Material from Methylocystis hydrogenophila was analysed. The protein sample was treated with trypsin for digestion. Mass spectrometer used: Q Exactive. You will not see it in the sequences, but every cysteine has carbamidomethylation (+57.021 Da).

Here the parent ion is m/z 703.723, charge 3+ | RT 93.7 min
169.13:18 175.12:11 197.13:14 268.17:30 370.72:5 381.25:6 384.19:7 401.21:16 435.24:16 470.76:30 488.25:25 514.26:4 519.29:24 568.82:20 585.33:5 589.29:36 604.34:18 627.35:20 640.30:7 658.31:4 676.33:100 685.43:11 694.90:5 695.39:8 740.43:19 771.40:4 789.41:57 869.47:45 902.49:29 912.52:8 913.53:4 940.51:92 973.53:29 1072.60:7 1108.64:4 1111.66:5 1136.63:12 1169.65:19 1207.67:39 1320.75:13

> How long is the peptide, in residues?
Number of residues: 19.

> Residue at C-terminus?
Residue: arginine (R).

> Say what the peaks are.
internal PV-CO 169.13 | y1 175.12 | internal PV 197.13 | internal APV 268.17 | b6 2+ 370.72 | internal PVAL 381.25 | y3-NH3 384.19 | y3 401.21 | b7 2+ 435.24 | b8 2+ 470.76 | y4 488.25 | b4 514.26 | b9 2+ 519.29 | b10 2+ 568.82 | y11 2+ 585.33 | y5 589.29 | b11 2+ 604.34 | b5 627.35 | y6-H2O 658.31 | y6 676.33 | b6 740.43 | y7-H2O 771.40 | y7 789.41 | b7 869.47 | y8 902.49 | a8 912.52 | b8 940.51 | y9 973.53 | y10 1072.60 | a10 1108.64 | b10 1136.63 | y11 1169.65 | b11 1207.67 | b12 1320.75

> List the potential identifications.
RVEELIEAPVALLSTSPER - 99%